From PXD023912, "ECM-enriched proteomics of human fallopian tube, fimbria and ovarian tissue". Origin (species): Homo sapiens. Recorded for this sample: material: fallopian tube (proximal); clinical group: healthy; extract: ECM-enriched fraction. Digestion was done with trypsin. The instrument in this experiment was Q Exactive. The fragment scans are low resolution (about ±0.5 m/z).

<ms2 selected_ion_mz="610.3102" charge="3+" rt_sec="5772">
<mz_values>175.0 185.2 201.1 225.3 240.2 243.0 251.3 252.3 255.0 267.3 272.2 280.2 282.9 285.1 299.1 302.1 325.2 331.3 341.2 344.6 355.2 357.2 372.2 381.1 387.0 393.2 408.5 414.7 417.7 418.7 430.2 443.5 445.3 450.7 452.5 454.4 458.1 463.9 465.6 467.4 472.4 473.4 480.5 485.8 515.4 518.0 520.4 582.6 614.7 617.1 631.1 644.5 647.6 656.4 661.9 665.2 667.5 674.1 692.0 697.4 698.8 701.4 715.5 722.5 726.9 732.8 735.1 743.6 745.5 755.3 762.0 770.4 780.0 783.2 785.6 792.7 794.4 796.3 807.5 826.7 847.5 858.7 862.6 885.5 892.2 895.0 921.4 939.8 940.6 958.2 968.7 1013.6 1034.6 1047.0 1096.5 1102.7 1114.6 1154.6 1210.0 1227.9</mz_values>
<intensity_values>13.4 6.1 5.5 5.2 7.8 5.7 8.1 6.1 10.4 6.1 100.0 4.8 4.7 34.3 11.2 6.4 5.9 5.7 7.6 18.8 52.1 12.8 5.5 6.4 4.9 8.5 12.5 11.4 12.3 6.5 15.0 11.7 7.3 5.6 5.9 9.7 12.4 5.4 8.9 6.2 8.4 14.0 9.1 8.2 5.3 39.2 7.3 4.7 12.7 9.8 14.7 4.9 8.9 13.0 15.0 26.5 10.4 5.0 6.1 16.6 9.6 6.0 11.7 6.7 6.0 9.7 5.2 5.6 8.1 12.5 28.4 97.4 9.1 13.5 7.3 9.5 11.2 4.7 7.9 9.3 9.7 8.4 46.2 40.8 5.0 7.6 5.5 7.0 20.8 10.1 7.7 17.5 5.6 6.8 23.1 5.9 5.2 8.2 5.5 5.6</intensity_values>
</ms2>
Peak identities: 175.0 [y1+ +R], 272.2 [y2+ +P], 251.3 [y4++ +ND], 715.5 [y6+ +IT], 644.5 [y11++], 885.5 [b7+], 443.5 [b7++], 1013.6 [b8+ +Q], 1114.6 [b9+ +T], 614.7 [b10++ +I], 665.2 [b11++ +T], 697.4 [y6-H2O+], 755.3 [b6-NH3+], 770.4 [b13-H2O++]
Best candidate: [+43.0058]-NIDRTELQTITNDPR - strong, 85%
Formula: C74H125N25O29
Error: +0.7 ppm
Backbone bonds with an ion: 8 of 14
Protein: Collagen alpha-3(VI) chain (COL6A3, P12111)
Measured neutral mass: 1827.909 Da